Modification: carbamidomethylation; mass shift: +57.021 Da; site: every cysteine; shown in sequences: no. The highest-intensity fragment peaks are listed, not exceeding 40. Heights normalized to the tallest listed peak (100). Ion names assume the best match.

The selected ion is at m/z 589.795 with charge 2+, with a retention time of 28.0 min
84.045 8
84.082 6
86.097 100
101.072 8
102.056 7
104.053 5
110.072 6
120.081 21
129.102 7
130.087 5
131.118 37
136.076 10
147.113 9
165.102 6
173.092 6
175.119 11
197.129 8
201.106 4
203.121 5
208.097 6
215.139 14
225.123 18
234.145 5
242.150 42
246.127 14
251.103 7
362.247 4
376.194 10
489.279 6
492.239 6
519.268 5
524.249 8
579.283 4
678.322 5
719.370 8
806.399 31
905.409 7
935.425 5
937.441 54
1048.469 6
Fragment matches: 175.119 [y1], 376.194 [y4], 489.279 [y5], 719.370 [y7], 806.399 [y8], 937.441 [y9], 242.150 [b2], 1048.469 [y10-NH3], 524.249 [y10-H2O++], 225.123 [b2-NH3], 197.129 [TL-H2O internal], 215.139 [TL internal], 84.045 [Imm-E-H2O], 86.097 [Imm-L/I], 101.072 [Imm-Q], 102.056 [Imm-E], 104.053 [Imm-M]
Top candidate: LQMSETLSGGR
Confidence in the match: secure, 99%
Alternative assignments: nothing close
Chemical formula: C47H83N15O18S
Matched intensity: 64%
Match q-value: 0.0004
Measured neutral mass: 1177.575 Da
Order not fixed by the main ion series: L1-Q2, E5-T6, S8-G10

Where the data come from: Protease used: trypsin. Method used for fragmentation: HCD.